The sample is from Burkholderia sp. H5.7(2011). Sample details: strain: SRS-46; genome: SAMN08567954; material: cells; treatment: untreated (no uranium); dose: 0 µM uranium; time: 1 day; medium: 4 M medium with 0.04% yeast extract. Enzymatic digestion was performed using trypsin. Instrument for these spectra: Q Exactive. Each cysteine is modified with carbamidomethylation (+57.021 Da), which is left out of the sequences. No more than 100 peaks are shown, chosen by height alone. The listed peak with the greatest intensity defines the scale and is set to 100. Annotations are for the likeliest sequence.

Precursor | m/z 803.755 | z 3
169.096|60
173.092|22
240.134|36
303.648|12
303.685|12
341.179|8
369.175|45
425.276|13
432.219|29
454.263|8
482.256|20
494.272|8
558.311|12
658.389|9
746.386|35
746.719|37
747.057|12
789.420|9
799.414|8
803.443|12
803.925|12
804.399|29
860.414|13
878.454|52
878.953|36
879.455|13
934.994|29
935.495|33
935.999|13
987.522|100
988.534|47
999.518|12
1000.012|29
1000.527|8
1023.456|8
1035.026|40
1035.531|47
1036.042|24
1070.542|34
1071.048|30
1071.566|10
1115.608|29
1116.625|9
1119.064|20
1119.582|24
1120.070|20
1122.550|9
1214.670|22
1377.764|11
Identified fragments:
432.219,y4
658.389,y6
789.420,y7
987.522,y9
494.272,y9++
1115.608,y10
558.311,y10++
1214.670,y11
1377.764,y12
799.414,y14++
878.454,y16++
934.994,y17++
999.518,y18++
1035.026,y19++
1070.542,y20++
1119.064,y21++
746.386,y21+++
173.092,b2
341.179,b4
169.096,AP internal
240.134,APA internal
369.175,PAAE internal
482.256,PAAEL internal
746.719,y21+++ isotope
747.057,y21+++ 2nd isotope
878.953,y16++ isotope
879.455,y16++ 2nd isotope
935.495,y17++ isotope
935.999,y17++ 2nd isotope
988.534,y9 isotope
1035.531,y19++ isotope
1036.042,y19++ 2nd isotope
1071.048,y20++ isotope
Proposed sequence: TAPAAELGTGYYVKPTMLLGNNK
Confidence in the match: confident, 99%
Alternatives: none found
Chemical formula: C108H173N27O33S
Theoretical neutral mass: 2408.2410 Da
Bonds covered: 14 of 22
Order taken from the database: T1-A2, G8-T9, G10-Y11, P15-T16, G20-K23